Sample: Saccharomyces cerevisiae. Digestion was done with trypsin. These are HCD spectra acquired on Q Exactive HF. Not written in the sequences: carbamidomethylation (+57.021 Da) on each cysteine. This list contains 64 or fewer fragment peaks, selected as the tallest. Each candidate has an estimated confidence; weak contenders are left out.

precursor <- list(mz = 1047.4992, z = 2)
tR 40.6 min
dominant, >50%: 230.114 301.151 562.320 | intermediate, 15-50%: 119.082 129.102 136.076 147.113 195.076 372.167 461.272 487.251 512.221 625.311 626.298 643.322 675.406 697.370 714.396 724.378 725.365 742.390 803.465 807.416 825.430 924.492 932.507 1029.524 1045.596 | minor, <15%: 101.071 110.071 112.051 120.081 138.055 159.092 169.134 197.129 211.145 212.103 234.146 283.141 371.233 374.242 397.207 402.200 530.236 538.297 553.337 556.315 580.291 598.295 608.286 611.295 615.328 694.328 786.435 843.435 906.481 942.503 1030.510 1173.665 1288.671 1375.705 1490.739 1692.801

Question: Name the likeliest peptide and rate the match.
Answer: TQATSDDSDQLEQITSNLK
Confidence: 0.99
Also possible: none

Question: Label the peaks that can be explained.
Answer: 101.071 -> Q immonium; 129.102 -> y1-H2O; 147.113 -> y1; 212.103 -> b2-H2O; 230.114 -> b2; 283.141 -> b3-H2O; 301.151 -> b3; 374.242 -> y3; 402.200 -> b4; 461.272 -> y4; 562.320 -> y5; 675.406 -> y6; 786.435 -> y7-NH3; 803.465 -> y7; 932.507 -> y8; 1045.596 -> y9; 1173.665 -> y10; 1288.671 -> y11; 1375.705 -> y12; 1490.739 -> y13; 1692.801 -> y15

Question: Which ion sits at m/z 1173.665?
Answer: It is y10 at m/z 1173.665: the last 10 residues (QLEQITSNLK), charge 1+.

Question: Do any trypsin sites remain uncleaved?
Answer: None were missed.